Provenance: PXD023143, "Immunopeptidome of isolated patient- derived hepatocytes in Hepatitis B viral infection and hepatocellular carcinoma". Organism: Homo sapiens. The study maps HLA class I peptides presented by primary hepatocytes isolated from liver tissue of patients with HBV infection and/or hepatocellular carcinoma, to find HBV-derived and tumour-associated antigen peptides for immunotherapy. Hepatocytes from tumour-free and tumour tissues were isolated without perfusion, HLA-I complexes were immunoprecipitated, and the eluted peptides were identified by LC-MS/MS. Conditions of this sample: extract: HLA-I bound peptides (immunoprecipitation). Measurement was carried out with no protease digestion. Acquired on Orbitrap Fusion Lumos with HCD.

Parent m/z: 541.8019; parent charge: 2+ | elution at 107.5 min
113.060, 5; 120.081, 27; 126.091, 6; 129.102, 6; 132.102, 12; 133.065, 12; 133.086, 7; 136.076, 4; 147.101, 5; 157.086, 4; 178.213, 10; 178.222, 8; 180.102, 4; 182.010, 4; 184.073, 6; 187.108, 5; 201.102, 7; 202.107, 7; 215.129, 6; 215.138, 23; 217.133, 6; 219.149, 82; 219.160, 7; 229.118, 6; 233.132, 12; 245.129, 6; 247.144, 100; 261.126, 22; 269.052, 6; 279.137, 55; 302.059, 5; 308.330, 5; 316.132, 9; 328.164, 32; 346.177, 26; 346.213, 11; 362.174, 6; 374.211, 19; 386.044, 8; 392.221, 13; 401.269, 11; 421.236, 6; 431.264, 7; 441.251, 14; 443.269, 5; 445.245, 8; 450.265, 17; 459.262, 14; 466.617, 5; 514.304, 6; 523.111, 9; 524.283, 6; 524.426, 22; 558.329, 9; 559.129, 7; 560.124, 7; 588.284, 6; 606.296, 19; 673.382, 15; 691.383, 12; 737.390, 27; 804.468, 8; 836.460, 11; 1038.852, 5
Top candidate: FVVPFTIM(ox)L
Conf.: secure, 99%
Elemental formula: C54H83N9O12S
Cleavages seen: 6 of 8
Measured neutral mass: 1081.589 Da
Stretches of unproven order: F1-V2, F5-T6
Peak identities: 120.081 (imm F), 132.102 (y1), 215.138 (y2-64), 217.133 (PF-28 internal), 219.149 (a2), 245.129 (PF internal), 247.144 (b2), 261.126 (y2-18), 279.137 (y2), 328.164 (PFT-18 internal), 346.177 (PFT internal), 346.213 (b3), 362.174 (TIM(ox) internal), 374.211 (y3-18), 392.221 (y3), 443.269 (b4), 445.245 (VPFT internal), 459.262 (PFTI internal), 606.296 (PFTIM(ox) internal), 691.383 (b6), 737.390 (y6), 804.468 (b7), 836.460 (y7)